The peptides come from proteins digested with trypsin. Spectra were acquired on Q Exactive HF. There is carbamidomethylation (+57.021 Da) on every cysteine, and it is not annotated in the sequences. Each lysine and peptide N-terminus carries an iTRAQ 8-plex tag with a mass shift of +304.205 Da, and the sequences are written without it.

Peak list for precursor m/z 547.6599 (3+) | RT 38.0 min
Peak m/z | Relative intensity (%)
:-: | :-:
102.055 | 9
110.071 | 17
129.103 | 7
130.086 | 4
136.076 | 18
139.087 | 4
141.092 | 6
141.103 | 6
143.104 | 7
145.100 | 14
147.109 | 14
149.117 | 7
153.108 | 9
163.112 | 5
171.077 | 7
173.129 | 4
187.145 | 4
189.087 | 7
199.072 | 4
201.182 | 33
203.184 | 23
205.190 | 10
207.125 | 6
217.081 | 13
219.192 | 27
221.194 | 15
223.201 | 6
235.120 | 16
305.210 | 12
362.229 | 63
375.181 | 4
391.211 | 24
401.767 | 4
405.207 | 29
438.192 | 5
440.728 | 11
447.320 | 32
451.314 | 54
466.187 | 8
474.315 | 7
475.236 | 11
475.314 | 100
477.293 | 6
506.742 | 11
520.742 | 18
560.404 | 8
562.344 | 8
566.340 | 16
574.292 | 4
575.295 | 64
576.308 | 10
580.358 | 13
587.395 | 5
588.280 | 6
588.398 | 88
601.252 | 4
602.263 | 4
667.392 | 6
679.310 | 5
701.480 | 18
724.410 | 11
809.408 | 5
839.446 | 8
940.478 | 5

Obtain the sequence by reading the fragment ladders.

The 3+ precursor ion, m/z 547.6599, has neutral mass 1639.958 Da.

Reading from the C-terminal end, the y series starts at water plus a proton (19.018):
y1 451.314: +432.296 = K(+304.21)
y2 580.358: +129.044 = E
y3 667.392: +87.034 = S
y4 724.410: +57.018 = G
y5 839.446: +115.036 = D
y6 940.478: +101.032 = T
Gap from the last y ion to MH+: 700.49 = a gap that this step does not resolve

b series (read from the N-terminus; start 1.007, a proton):
b1 362.229: +361.222 = G with the terminal +304.21
b2 475.314: +113.085 = L/I
b3 588.398: +113.084 = L/I
b4 701.480: +113.082 = L/I

Match: GILLTDGSEK, calculated mass 1639.961 Da. Caveat: nothing in these steps tells L from I.

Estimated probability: 99%
Annotation: imm. E (102.055), int. TD-28 (189.087), int. TD (217.081), whole tag (305.210), b1 (362.229), a2 (447.320), y1 (451.314), b2 (475.314), a3 (560.404), y2-18 (562.344), y2 (580.358), b3 (588.398), y3 (667.392), b4 (701.480), y4 (724.410), y5 (839.446), y6 (940.478)